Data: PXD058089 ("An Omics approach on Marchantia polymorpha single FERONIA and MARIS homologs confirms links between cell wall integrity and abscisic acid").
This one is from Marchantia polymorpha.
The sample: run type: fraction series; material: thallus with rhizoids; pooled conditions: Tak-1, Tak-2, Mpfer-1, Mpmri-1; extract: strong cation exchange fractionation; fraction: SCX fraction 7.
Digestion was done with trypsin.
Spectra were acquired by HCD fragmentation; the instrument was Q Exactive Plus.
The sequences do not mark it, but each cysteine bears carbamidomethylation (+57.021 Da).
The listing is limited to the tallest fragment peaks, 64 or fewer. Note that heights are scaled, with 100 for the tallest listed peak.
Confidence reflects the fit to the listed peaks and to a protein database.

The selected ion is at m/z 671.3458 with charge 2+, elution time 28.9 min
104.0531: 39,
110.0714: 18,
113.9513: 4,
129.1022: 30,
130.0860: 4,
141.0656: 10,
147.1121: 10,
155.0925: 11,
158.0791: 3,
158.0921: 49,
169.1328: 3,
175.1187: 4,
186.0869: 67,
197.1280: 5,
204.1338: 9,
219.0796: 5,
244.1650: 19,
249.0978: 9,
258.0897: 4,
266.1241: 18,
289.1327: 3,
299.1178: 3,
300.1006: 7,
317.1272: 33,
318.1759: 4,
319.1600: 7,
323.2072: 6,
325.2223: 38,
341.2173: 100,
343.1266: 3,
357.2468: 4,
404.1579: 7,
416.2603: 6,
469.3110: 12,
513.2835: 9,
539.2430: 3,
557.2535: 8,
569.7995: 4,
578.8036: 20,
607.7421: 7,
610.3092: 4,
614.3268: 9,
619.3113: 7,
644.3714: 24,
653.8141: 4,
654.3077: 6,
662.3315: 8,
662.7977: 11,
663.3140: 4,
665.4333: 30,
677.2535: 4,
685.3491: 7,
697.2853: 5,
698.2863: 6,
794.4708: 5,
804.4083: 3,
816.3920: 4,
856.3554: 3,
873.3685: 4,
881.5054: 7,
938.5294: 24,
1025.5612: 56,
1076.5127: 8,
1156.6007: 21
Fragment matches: 341.2173 = y3, 186.0869 = b2, 1025.5612 = y10, 158.0921 = a2, 104.0531 = imm(M), 325.2223 = internal-PVK, 317.1272 = b3, 129.1022 = y1-H2O, 665.4333 = y6, 938.5294 = y9, 1156.6007 = y11, 578.8036 = y11^2+, 244.1650 = y2, 469.3110 = y4, 147.1121 = y1, 513.2835 = y10^2+, 614.3268 = y12^2+, 662.3315 = parent-H2O^2+, 300.1006 = b3-NH3, 881.5054 = y8, 404.1579 = b4, 323.2072 = y3-H2O, 197.1280 = internal-PV, 794.4708 = y7, 219.0796 = internal-MS, 569.7995 = y11-H2O^2+, 873.3685 = b9, 677.2535 = b7, 130.0860 = y1-NH3, 289.1327 = a3, 169.1328 = internal-PV-CO, 299.1178 = b3-H2O, 856.3554 = b9-NH3
Possible sequences:
1. NAMSGSEPVKPPK [secure]
Calculated monoisotopic mass: 1340.6758 Da
Error: +0.9 ppm
Matched intensity: 74%
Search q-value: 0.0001
Protein: Uncharacterized protein (Mp_3g18840, A0AAF6B2C0)
Location: 38-50
Precursor neutral mass: 1340.677 Da